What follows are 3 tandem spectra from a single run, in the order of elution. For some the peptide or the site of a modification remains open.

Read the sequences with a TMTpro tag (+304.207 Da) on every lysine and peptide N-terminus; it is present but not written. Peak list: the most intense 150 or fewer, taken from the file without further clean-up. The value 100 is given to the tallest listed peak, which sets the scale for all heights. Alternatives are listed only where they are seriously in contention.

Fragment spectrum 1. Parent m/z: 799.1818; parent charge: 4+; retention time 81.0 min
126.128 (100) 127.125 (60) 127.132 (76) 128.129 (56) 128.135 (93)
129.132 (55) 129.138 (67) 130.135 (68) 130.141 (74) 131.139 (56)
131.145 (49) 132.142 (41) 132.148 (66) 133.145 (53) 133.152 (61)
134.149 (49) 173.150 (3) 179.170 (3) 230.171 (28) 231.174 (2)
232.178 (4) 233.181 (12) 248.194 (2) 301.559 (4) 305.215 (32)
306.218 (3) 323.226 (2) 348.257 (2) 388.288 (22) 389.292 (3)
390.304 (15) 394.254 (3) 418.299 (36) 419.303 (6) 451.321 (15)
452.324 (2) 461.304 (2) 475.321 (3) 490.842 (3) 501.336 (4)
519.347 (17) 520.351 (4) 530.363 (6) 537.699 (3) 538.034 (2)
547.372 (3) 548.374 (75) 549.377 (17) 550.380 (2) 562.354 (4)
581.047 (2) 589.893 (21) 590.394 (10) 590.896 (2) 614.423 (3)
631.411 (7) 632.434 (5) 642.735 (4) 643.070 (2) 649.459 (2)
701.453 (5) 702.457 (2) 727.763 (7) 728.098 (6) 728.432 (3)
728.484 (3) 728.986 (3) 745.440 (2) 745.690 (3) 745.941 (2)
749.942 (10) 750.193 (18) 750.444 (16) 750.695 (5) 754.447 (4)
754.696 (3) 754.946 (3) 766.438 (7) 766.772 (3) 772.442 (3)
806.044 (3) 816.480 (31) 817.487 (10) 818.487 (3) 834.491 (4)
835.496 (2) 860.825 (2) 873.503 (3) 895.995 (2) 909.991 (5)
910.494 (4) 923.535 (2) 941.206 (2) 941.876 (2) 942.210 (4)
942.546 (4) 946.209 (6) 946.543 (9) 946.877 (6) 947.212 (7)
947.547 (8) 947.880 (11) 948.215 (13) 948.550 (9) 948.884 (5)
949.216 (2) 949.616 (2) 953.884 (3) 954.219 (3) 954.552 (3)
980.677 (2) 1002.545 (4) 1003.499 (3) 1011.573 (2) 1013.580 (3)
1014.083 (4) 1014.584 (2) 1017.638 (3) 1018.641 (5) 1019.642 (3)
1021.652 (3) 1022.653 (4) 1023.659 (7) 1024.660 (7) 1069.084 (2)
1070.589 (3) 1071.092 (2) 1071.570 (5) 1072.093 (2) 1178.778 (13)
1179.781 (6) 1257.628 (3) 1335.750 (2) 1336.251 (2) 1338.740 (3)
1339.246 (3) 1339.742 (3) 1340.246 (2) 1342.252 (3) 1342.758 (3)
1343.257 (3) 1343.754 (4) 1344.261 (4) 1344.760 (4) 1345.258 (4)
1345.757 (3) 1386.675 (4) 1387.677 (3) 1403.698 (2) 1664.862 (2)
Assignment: LTLS[+79.9663]DGES[+79.9663]GEEKPTKPK at M+1
Probability correct: 99%
PTMs: phosphorylation on S4 and phosphorylation on S8 | Theoretical neutral mass: 3191.6874 Da
Identified fragments:
451.321 y1
548.374 y2
980.677 y3
490.842 y3²⁺
1178.778 y5
589.893 y5²⁺
806.044 y6²⁺
537.699 y6³⁺
642.735 y9³⁺
418.299 b1
519.347 b2
632.434 b3
530.363 y2-H2O
501.336 b2-H2O
614.423 b3-H2O
701.453 b4-H3PO4
816.480 b5-H3PO4
873.503 b6-H3PO4
1002.545 b7-H3PO4
390.304 a1
562.354 int(EK)
631.411 int(KPT)
305.215 tag ion
126.128 tag reporter
127.125 tag reporter
127.132 tag reporter
128.129 tag reporter
128.135 tag reporter
129.132 tag reporter
129.138 tag reporter
130.135 tag reporter
130.141 tag reporter
131.139 tag reporter
131.145 tag reporter
132.142 tag reporter
132.148 tag reporter
133.145 tag reporter
133.152 tag reporter
134.149 tag reporter
306.218 tag ion isotope
419.303 b1 isotope
452.324 y1 isotope
520.351 b2 isotope
538.034 y6³⁺ isotope
549.377 y2 isotope
550.380 y2 2nd isotope
590.394 y5²⁺ isotope
590.896 y5²⁺ 2nd isotope
643.070 y9³⁺ isotope
702.457 b4-H3PO4 isotope
817.487 b5-H3PO4 isotope
818.487 b5-H3PO4 2nd isotope
1179.781 y5 isotope

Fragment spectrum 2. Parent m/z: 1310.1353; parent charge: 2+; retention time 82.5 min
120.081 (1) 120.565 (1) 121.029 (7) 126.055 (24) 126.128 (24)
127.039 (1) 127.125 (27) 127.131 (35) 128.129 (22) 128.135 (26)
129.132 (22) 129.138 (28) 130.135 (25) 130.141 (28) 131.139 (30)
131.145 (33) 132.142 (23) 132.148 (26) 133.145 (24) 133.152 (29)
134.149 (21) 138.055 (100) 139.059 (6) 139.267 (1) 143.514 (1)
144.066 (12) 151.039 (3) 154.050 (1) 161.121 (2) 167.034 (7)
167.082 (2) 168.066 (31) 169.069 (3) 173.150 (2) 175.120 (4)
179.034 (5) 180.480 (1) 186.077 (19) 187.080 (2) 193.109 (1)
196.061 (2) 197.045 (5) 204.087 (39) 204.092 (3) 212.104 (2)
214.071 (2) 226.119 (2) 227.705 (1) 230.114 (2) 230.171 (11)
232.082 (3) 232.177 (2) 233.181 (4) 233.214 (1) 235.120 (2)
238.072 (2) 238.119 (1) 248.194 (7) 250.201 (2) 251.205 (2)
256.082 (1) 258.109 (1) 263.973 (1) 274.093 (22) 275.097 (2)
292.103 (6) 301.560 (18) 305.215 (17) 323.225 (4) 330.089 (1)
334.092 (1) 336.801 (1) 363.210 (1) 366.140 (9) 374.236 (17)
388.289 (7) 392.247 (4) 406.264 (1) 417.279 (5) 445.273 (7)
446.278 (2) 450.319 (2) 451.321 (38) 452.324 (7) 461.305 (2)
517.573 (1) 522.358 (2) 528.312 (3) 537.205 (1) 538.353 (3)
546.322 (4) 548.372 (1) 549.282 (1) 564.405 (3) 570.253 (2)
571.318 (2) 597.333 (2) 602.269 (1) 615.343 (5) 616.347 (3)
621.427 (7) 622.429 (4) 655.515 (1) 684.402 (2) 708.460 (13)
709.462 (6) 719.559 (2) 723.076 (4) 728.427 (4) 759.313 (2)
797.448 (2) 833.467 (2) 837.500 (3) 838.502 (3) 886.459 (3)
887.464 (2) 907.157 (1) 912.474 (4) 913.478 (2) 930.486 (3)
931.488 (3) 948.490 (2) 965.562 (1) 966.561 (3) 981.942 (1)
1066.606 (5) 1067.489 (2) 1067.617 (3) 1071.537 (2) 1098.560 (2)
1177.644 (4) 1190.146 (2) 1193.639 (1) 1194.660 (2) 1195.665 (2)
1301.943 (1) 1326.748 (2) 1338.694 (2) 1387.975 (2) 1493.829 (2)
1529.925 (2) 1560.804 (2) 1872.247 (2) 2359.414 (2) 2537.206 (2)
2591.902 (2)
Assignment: SAT[+79.9663]S[+79.9663]LSN[+0.9840]GGAIQTQESGIK at M+1
Probability correct: 65%
Not ruled out: S[+79.9663]ATS[+79.9663]LSNGGAIQTQESGIK at M+2 (10%); S[+79.9663]ATSLS[+79.9663]NGGAIQTQESGIK at M+2 (5%)
Identified fragments for the leading candidate:
451.321 y1
564.405 y2
621.427 y3
708.460 y4
837.500 y5
965.562 y6
1066.606 y7
1194.660 y8
392.247 b1
1177.644 y8-NH3
445.273 b2-H2O
546.322 b3-H3PO4
305.215 tag ion
126.128 tag reporter
127.125 tag reporter
127.131 tag reporter
128.129 tag reporter
128.135 tag reporter
129.132 tag reporter
129.138 tag reporter
130.135 tag reporter
130.141 tag reporter
131.139 tag reporter
131.145 tag reporter
132.142 tag reporter
132.148 tag reporter
133.145 tag reporter
133.152 tag reporter
134.149 tag reporter
446.278 b2-H2O isotope
452.324 y1 isotope
622.429 y3 isotope
709.462 y4 isotope
838.502 y5 isotope
966.561 y6 isotope
1067.617 y7 isotope
1195.665 y8 isotope

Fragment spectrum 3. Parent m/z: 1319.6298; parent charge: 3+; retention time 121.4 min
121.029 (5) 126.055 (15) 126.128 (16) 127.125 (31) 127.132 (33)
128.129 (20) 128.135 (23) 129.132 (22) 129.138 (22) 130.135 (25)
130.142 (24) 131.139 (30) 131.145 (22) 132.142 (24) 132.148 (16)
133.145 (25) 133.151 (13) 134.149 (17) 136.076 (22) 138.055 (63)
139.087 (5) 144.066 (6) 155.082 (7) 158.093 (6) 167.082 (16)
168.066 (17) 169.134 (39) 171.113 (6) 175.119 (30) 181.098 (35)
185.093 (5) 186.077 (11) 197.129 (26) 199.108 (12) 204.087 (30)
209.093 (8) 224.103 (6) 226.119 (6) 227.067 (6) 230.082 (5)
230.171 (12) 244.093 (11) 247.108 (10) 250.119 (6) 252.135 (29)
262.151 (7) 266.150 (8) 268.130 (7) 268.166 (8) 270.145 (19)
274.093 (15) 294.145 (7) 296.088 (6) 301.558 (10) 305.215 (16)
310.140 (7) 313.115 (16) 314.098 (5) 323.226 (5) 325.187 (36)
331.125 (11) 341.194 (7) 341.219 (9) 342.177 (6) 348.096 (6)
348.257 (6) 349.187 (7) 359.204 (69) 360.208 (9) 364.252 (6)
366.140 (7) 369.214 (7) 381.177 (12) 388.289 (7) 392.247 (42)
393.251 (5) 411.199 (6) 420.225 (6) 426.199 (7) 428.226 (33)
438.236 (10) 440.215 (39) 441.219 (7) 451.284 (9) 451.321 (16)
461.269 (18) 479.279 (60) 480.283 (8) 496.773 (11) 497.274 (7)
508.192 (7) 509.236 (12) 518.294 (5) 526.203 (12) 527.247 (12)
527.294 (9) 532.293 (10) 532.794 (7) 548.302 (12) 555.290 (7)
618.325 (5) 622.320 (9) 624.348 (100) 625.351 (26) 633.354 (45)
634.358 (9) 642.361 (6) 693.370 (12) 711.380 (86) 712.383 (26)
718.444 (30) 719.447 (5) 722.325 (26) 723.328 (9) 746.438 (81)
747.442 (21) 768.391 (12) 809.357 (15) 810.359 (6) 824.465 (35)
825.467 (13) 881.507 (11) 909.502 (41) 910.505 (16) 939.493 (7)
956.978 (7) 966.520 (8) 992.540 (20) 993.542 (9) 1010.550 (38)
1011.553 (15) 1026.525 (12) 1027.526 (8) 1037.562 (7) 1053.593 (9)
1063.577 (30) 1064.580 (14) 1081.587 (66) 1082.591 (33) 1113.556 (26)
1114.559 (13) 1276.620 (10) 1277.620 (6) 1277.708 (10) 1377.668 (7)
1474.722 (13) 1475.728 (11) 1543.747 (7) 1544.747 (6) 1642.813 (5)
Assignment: SSPGLYTAPVQDSLQPTAVS[+79.9663]PTYSSDISPVS[+79.9663]PSR at M+1
Probability correct: 75%
Not ruled out: SSPGLYTAPVQDS[+79.9663]LQPTAVSPTYSSDISPVS[+79.9663]PSR at M+1 (15%); SSPGLYTAPVQDSLQPT[+79.9663]AVSPTYSSDISPVS[+79.9663]PSR at M+1 (10%)
Same sequence; the site is what is uncertain.
Identified fragments for the leading candidate:
175.119 y1
262.151 y2
359.204 y3
526.203 y4
722.325 y6
809.357 y7
392.247 b1
479.279 b2
633.354 b4
746.438 b5
909.502 b6
1010.550 b7
1081.587 b8
1277.708 b10
158.093 y1-NH3
341.194 y3-H2O
342.177 y3-NH3
428.226 y4-H3PO4
508.192 y4-H2O
527.294 y5-H3PO4
624.348 y6-H3PO4
711.380 y7-H3PO4
824.465 y8-H3PO4
939.493 y9-H3PO4
1026.525 y10-H3PO4
1113.556 y11-H3PO4
1276.620 y12-H3PO4
1377.668 y13-H3PO4
1474.722 y14-H3PO4
461.269 b2-H2O
992.540 b7-H2O
1063.577 b8-H2O
364.252 a1
451.284 a2
718.444 a5
881.507 a6
1053.593 a8
155.082 int(PG)
167.082 int(SP-H2O)
169.134 int(PV-CO)
171.113 int(GL)
181.098 int(PT-H2O)
185.093 int(SP)
197.129 int(PV)
199.108 int(PT)
226.119 int(QP)
244.093 int(QD)
252.135 int(TAP-H2O)
268.166 int(PGL)
270.145 int(TAP)
313.115 int(QDS-H2O)
325.187 int(PVQ)
331.125 int(QDS)
369.214 int(TAPV)
440.215 int(PVQD)
527.247 int(PVQDS)
136.076 Y immonium
305.215 tag ion
126.128 tag reporter
127.125 tag reporter
127.132 tag reporter
128.129 tag reporter
128.135 tag reporter
129.132 tag reporter
129.138 tag reporter
130.135 tag reporter
130.142 tag reporter
131.139 tag reporter
131.145 tag reporter
132.142 tag reporter
132.148 tag reporter
133.145 tag reporter
133.151 tag reporter
134.149 tag reporter
360.208 y3 isotope
393.251 b1 isotope
441.219 int(PVQD) isotope
480.283 b2 isotope
625.351 y6-H3PO4 isotope
634.358 b4 isotope
712.383 y7-H3PO4 isotope
719.447 a5 isotope
723.328 y6 isotope
747.442 b5 isotope
810.359 y7 isotope
825.467 y8-H3PO4 isotope
910.505 b6 isotope
993.542 b7-H2O isotope
1011.553 b7 isotope
1027.526 y10-H3PO4 isotope
1064.580 b8-H2O isotope
1082.591 b8 isotope
1114.559 y11-H3PO4 isotope
1277.620 y12-H3PO4 isotope
1475.728 y14-H3PO4 isotope

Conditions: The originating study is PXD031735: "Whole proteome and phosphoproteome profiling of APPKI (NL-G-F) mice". This one is from Mus musculus. Sample conditions: material: brain. The peptides come from proteins digested with trypsin. Recorded with HCD fragmentation (instrument: Q Exactive HF).